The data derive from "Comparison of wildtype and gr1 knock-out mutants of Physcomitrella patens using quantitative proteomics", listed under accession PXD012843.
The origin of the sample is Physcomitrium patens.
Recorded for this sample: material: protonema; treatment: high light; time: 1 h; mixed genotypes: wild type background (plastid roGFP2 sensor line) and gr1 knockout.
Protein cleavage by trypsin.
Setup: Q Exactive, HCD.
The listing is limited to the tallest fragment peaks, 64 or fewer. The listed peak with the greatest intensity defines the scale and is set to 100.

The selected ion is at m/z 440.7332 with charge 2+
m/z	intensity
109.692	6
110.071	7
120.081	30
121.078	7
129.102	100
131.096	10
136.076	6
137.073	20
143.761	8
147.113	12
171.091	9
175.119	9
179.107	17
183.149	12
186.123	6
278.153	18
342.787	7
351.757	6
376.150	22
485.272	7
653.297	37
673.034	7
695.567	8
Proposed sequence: KVPYDMK
ID confidence: 0.95
Lower-ranked matches: none
Modified residues: none | Elemental formula: C40H65N9O11S | Precursor error: -0.7 ppm | Cleavages seen: 3 of 6 | Source protein: DHAR class glutathione S-transferase (DHAR1, K9Y386) | Measured neutral mass: 879.452 Da
Identified fragments: 147.113 y1; 278.153 y2; 653.297 y5; 129.102 y1-18; 376.150 y3-17; 136.076 Y immonium